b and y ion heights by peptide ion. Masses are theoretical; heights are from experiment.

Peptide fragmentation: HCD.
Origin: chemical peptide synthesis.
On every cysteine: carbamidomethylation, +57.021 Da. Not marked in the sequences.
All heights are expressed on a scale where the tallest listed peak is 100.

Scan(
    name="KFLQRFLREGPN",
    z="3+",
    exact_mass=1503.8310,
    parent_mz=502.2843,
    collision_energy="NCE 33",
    msms=[(133.061,6,"y1+"),(230.114,3,"y2+"),(287.135,1,"y3+"),(494.770,2,"y8++"),(545.338,1,"b8++"),(558.799,6,"y9++"),(572.279,2,"y5+"),(615.341,43,"y10++"),(638.370,1,"b10++"),(685.363,3,"y6+"),(688.875,100,"y11++"),(832.431,2,"y7+")]
)

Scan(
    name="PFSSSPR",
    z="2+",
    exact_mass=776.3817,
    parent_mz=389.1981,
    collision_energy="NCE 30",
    msms=[(175.119,10,"y1+"),(245.128,15,"b2+"),(272.172,4,"y2+"),(446.236,12,"y4+"),(533.268,100,"y5+"),(680.336,96,"y6+")]
)

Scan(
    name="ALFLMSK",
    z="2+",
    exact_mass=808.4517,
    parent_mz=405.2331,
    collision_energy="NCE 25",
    msms=[(147.113,2,"y1+"),(185.128,25,"b2+"),(234.145,12,"y2+"),(313.173,8,"y5++"),(332.197,4,"b3+"),(365.185,16,"y3+"),(369.715,3,"y6++"),(478.269,18,"y4+"),(625.338,100,"y5+"),(738.422,7,"y6+")]
)

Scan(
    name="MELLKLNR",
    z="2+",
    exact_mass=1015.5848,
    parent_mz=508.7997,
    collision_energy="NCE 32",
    msms=[(175.119,56,"y1+"),(261.090,100,"b2+"),(265.674,6,"y4++"),(289.162,16,"y2+"),(322.216,10,"y5++"),(374.174,56,"b3+"),(378.758,48,"y6++"),(402.246,60,"y3+"),(443.279,21,"y7++"),(530.341,95,"y4+"),(643.425,75,"y5+"),(756.509,78,"y6+"),(885.552,30,"y7+")]
)

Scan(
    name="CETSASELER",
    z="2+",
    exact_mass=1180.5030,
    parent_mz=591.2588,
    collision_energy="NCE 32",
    msms=[(175.119,11,"y1+"),(290.081,46,"b2+"),(304.162,5,"y2+"),(391.128,19,"b3+"),(417.246,9,"y3+"),(478.160,2,"b4+"),(546.288,7,"y4+"),(633.320,35,"y5+"),(704.357,30,"y6+"),(791.389,48,"y7+"),(892.437,100,"y8+"),(1021.480,10,"y9+")]
)

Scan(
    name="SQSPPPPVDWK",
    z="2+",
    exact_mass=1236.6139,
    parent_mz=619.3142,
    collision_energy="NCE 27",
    msms=[(147.113,4,"y1+"),(216.098,80,"b2+"),(303.130,41,"b3+"),(333.192,21,"y2+"),(371.200,5,"y6++"),(400.183,2,"b4+"),(419.727,20,"y7++"),(448.219,2,"y3+"),(468.253,93,"y8++"),(497.235,2,"b5+"),(511.769,21,"y9++"),(644.340,4,"y5+"),(741.393,33,"y6+"),(838.446,64,"y7+"),(935.499,100,"y8+"),(1022.531,64,"y9+")]
)

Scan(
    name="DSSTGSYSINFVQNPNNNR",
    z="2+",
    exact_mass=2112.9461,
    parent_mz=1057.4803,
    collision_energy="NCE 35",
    msms=[(175.119,12,"y1+"),(203.066,6,"b2+"),(289.162,10,"y2+"),(403.205,8,"y3+"),(448.167,3,"b5+"),(517.248,4,"y4+"),(535.199,4,"b6+"),(614.300,100,"y5+"),(698.263,3,"b7+"),(728.343,53,"y6+"),(785.295,2,"b8+"),(856.402,45,"y7+"),(955.470,31,"y8+"),(1102.539,16,"y9+"),(1159.490,2,"b11+"),(1216.582,32,"y10+"),(1329.666,7,"y11+"),(1416.698,10,"y12+")]
)

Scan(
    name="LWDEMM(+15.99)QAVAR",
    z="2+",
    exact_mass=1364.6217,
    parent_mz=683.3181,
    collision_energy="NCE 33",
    msms=[(175.119,25,"y1+"),(246.156,29,"y2+"),(300.171,48,"b2+"),(345.224,16,"y3+"),(411.702,2,"y7++"),(415.198,19,"b3+"),(416.262,20,"y4+"),(544.240,4,"b4+"),(544.320,24,"y5+"),(626.776,6,"y10++"),(691.356,26,"y6+"),(822.396,26,"y7+"),(951.439,27,"y8+"),(1066.466,100,"y9+"),(1252.545,8,"y10+")]
)

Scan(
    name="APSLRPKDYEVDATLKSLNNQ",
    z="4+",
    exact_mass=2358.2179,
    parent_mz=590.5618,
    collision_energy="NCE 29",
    msms=[(147.076,47,"y1+"),(169.097,14,"b2+"),(256.129,3,"b3+"),(261.119,16,"y2+"),(375.162,4,"y3+"),(419.559,2,"b11+++"),(433.248,8,"b8++"),(457.902,18,"b12+++"),(481.581,4,"b13+++"),(514.780,5,"b9++"),(525.314,18,"b5+"),(579.301,43,"b10++"),(624.667,8,"b17+++"),(628.835,48,"b11++"),(662.362,6,"b18+++"),(686.349,100,"b12++"),(700.376,17,"b19+++"),(703.373,11,"y6+"),(721.867,53,"b13++"),(738.390,18,"b20+++"),(772.391,44,"b14++"),(816.457,7,"y7+"),(828.933,34,"b15++"),(865.489,7,"b8+"),(892.981,6,"b16++"),(917.505,4,"y8+"),(936.497,5,"b17++"),(1050.060,5,"b19++")]
)

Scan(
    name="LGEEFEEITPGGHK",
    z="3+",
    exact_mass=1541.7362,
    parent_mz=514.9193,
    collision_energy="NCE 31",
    msms=[(147.113,2,"y1+"),(171.113,11,"b2+"),(248.137,20,"y5++"),(284.172,5,"y2+"),(298.661,6,"y6++"),(300.155,5,"b3+"),(341.193,4,"y3+"),(398.215,11,"y4+"),(429.198,7,"b4+"),(495.267,100,"y5+"),(557.780,3,"y10++"),(576.266,6,"b5+"),(596.315,39,"y6+"),(622.301,2,"y11++"),(705.309,7,"b6+"),(709.399,14,"y7+"),(715.333,5,"y13++"),(834.352,18,"b7+"),(838.442,13,"y8+"),(947.436,3,"b8+"),(967.484,8,"y9+"),(1114.553,4,"y10+")]
)

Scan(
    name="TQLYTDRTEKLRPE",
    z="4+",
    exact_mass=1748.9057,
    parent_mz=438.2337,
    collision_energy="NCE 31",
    msms=[(148.060,7,"y1+"),(230.114,23,"b2+"),(245.113,9,"y2+"),(257.653,2,"y4++"),(321.700,3,"y5++"),(343.198,3,"b3+"),(343.533,4,"y8+++"),(401.214,8,"y3+"),(415.558,9,"y10+++"),(469.912,22,"y11+++"),(502.607,1,"b12+++"),(507.607,20,"y12+++"),(514.298,18,"y4+"),(514.796,15,"y8++"),(550.293,2,"y13+++"),(572.309,23,"y9++"),(622.833,100,"y10++"),(642.393,5,"y5+"),(704.365,64,"y11++"),(760.907,3,"y12++"),(872.484,1,"y7+")]
)

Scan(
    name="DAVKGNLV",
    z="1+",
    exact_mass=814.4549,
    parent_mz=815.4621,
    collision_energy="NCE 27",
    msms=[(187.071,7,"b2+"),(286.140,26,"b3+"),(414.235,14,"b4+"),(471.256,32,"b5+"),(530.330,100,"y5+"),(585.299,51,"b6+"),(629.398,20,"y6+"),(698.383,95,"b7+"),(700.435,13,"y7+")]
)

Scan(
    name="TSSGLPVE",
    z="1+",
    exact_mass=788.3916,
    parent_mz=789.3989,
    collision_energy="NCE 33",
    msms=[(189.087,2,"b2+"),(247.129,11,"y2+"),(333.140,8,"b4+"),(344.182,100,"y3+"),(446.225,6,"b5+"),(457.266,2,"y4+"),(543.277,1,"b6+"),(642.346,2,"b7+")]
)